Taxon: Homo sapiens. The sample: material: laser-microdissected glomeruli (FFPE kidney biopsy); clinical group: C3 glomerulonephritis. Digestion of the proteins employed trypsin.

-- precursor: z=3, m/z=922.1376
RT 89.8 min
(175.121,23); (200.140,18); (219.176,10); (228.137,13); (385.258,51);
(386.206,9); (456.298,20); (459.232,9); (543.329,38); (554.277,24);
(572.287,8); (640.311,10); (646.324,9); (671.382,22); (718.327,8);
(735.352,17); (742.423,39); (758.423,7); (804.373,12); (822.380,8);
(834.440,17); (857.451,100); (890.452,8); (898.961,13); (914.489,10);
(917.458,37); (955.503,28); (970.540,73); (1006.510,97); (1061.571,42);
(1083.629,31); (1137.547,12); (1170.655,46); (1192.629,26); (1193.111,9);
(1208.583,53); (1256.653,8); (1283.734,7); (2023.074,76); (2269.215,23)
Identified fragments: 175.121 y1; 385.258 y3; 456.298 y4; 543.329 y5; 671.382 y6; 742.423 y7; 857.451 y8; 970.540 y9; 1083.629 y10; 1170.655 y11; 1283.734 y12; 228.137 b2; 386.206 b4; 572.287 b5; 735.352 b6; 822.380 b7; 1006.510 b9; 1137.547 b10; 1208.583 b11; 554.277 b5-H2O; 804.373 b7-H2O; 917.458 b8-H2O; 200.140 a2
Sequences that fit:
1) [Carbamidomethyl]-VAGTWYSLAMAASDISLLDAQSAPLR [likely]
Measured neutral mass: 2763.391 Da